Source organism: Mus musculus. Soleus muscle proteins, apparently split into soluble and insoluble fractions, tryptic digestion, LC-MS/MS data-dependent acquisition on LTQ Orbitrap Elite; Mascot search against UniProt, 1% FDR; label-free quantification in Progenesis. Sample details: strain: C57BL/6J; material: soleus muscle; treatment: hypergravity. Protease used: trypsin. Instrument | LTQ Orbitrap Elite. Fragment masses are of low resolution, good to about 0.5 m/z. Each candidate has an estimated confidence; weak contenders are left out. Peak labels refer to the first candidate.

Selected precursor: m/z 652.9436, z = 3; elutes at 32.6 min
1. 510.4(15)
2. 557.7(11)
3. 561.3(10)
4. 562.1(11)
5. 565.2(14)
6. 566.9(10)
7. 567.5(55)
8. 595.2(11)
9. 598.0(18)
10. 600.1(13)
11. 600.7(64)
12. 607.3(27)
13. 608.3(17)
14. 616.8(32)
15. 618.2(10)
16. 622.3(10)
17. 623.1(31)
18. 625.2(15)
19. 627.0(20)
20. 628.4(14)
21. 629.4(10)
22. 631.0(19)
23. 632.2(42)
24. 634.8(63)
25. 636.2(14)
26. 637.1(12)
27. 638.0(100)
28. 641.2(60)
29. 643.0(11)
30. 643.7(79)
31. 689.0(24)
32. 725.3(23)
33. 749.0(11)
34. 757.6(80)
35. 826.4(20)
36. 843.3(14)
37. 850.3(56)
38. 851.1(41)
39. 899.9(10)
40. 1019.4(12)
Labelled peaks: nothing assigned
Candidates: unknown
Measured neutral mass: 1955.809 Da